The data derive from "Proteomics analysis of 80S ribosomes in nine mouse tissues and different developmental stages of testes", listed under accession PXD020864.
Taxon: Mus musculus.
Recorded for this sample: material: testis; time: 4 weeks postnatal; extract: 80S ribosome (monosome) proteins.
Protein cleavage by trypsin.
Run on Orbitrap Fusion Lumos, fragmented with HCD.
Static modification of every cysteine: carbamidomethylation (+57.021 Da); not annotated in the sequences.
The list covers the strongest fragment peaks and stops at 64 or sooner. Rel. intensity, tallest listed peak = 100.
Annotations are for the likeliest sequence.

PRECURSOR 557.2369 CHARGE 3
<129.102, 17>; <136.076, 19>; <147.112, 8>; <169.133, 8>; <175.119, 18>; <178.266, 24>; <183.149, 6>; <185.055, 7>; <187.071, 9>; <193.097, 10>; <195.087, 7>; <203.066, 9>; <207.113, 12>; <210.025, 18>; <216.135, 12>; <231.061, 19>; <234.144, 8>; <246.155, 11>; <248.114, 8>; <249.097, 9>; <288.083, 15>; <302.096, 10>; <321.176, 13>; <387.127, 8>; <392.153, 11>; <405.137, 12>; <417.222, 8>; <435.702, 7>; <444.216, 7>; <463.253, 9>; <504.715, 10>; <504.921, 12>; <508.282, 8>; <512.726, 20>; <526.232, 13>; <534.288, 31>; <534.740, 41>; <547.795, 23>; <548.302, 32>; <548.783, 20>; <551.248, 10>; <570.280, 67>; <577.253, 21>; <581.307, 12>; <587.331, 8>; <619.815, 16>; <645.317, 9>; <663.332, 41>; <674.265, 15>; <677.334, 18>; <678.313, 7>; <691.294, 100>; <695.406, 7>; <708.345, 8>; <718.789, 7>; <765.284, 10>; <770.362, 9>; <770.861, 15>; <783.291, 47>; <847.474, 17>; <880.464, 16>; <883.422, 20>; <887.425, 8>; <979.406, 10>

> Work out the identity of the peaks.
y5 691.294
b6 783.291
y4 577.253
imm Y 136.076
y1 175.119
y5-NH3 674.265
b2 216.135
b6^2+ 392.153
b6-H2O 765.284
b8 979.406
y7 887.425
y3 417.222
y7^2+ 444.216
y11-H2O^2+ 718.789
y7-NH3^2+ 435.702

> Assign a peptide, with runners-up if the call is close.
SKYCEDPVNCNQR 99%

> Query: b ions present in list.
b2, b6 and b8.

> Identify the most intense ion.
Ion: y5. m/z: 691.294. Corresponds to the last 5 residues (NCNQR), charge 1+.

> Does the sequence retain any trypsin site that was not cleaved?
Cleavage did not occur after K2; the total is 1.

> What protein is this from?
Isoform 2 of E3 ubiquitin-protein ligase makorin-1 (Mkrn1, Q9QXP6-2), residues 182 to 194.